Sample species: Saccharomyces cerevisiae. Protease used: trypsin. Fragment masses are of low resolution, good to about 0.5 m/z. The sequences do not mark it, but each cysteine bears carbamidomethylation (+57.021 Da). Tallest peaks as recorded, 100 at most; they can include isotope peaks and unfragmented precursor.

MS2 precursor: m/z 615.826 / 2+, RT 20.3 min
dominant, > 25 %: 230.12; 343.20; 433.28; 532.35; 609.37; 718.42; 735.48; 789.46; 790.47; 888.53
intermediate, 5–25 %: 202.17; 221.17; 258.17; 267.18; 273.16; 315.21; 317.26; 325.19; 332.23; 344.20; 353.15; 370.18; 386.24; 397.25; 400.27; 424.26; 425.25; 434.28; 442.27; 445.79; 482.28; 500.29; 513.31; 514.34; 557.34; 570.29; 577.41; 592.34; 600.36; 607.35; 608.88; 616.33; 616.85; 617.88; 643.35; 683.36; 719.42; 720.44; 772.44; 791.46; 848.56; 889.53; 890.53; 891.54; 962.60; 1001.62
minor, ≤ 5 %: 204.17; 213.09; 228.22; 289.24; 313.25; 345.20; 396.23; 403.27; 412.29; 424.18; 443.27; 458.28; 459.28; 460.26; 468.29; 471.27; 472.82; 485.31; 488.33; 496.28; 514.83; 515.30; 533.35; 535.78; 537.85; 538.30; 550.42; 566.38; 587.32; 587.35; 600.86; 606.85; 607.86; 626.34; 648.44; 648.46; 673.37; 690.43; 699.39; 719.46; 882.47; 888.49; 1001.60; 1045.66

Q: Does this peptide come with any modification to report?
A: No, none to report.

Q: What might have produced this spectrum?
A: DNLVAWVTQGK
Chance of being right: 0.99

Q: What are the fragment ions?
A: 202.17 a2, 204.17 y2, 213.09 b2-NH3, 230.12 b2, 315.21 a3 or y3-NH3, 325.19 b3-H2O, 332.23 y3, 343.20 b3, 424.26 b4-H2O, 425.25 b4-NH3, 433.28 y4, 442.27 b4, 443.27 b4 isotope, 496.28 b5-NH3, 513.31 b5, 532.35 y5, 533.35 y5 isotope, 699.39 b6, 718.42 y6, 719.42 y6 isotope, 772.44 y7-NH3, 789.46 y7, 790.47 y7 isotope, 882.47 b8-NH3, 888.53 y8, 1001.62 y9

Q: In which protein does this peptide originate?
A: Protein SRL2 (SRL2, Q12020), residues 215 to 225.

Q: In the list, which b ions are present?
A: b2, b3, b4, b5 and b6.

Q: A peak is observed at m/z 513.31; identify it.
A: The peak at m/z 513.31 is b5: the first 5 residues (DNLVA), charge 1+.